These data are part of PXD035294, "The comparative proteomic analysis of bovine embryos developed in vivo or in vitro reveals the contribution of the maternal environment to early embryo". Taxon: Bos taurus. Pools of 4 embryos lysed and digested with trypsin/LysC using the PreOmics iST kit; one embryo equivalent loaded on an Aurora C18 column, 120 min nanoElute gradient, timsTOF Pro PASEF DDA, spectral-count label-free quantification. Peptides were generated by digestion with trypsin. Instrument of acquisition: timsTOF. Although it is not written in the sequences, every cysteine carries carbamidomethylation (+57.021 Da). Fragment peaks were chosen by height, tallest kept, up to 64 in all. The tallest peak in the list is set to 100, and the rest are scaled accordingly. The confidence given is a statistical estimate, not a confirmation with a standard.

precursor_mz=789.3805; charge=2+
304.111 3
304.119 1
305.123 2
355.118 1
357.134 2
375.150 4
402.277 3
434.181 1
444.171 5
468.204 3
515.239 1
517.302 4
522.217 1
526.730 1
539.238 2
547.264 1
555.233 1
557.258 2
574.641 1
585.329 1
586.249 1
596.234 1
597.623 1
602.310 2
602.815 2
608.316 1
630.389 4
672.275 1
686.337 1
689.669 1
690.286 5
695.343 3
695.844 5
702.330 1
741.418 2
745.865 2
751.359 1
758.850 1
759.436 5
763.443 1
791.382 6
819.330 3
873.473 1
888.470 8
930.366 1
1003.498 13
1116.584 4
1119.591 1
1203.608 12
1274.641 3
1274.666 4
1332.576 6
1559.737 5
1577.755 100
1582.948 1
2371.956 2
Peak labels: b3 = 304.111, b4-H2O = 357.134, b4 = 375.150, y3 = 402.277, b5-H2O = 444.171, y4 = 517.302, b6-H2O = 557.258, y10++ = 602.310, y10++ isotope = 602.815, y5 = 630.389, b7-H2O = 672.275, y12-H2O++ = 686.337, b7 = 690.286, y12++ = 695.343, y6-H2O = 741.418, y13++ = 745.865, y6 = 759.436, b8 = 819.330, y7 = 888.470, b9-H2O = 930.366, y8 = 1003.498, y9 = 1116.584, y10 = 1203.608, y11 = 1274.666, b12 = 1332.576, precursor = 1577.755
Match: STDASLDEELDRVK (confident)
PTMs: none
Chemical formula: C64H108N18O28
Calculated monoisotopic mass: 1576.7580 Da
Error: -7.3 ppm
Intensity explained: 79%
Cleavages seen: 12 of 13
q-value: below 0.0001
Protein's organism: Bos taurus
Observed mass: 1576.746 Da